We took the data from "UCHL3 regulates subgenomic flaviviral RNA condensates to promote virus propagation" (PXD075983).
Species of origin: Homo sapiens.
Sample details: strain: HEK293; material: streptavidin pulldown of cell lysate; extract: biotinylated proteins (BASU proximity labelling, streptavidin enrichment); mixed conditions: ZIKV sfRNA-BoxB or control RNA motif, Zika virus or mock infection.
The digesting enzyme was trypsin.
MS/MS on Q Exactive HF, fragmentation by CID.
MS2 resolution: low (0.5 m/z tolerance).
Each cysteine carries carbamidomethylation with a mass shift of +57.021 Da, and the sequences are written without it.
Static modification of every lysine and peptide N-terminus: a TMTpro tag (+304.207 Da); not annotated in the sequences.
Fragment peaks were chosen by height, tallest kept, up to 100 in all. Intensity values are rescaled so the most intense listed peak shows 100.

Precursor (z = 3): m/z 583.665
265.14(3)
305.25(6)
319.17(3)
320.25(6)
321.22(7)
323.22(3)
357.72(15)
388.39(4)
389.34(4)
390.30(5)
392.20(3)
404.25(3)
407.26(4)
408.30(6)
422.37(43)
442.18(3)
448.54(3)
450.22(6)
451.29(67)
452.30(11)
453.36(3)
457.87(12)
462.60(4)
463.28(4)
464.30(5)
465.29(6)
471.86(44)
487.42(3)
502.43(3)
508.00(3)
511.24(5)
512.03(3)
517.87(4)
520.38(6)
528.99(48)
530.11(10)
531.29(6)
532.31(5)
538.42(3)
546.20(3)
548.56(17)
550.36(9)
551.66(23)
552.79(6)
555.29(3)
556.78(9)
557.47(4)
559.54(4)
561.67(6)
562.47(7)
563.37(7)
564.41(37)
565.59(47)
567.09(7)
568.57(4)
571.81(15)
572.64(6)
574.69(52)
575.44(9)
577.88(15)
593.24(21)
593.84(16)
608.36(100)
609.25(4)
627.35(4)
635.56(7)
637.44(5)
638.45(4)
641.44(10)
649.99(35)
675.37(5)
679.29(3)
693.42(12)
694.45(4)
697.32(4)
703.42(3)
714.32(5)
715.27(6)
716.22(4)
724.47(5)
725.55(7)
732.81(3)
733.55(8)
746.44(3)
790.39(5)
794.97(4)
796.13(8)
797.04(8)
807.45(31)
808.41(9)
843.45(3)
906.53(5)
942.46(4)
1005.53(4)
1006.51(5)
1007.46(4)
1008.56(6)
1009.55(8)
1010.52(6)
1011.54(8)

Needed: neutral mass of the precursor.
A neutral mass of 1747.973 Da follows from (m/z − 1.00728) × 3.

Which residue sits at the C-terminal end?
Lysine, symbol K.

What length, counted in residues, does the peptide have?
It has 10 residues.

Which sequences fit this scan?
SHGQEVNELK (0.99)

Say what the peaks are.
357.72 b4^2; 392.20 b1; 422.37 b5^2; 451.29 y1; 452.30 y1 isotope; 471.86 b6^2; 511.24 b2-H2O; 528.99 b7^2; 564.41 y2; 577.88 p-H2O^3; 593.24 b8^2; 649.99 b9^2; 675.37 y3-H2O; 693.42 y3; 694.45 y3 isotope; 714.32 b4; 807.45 y4; 808.41 y4 isotope; 843.45 b5; 906.53 y5; 942.46 b6

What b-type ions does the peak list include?
b1, b4, b5, b6, b7, b8 and b9.

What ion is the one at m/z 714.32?
The peak at m/z 714.32 comes from b4, that is, the first 4 residues (SHGQ), charge 1+.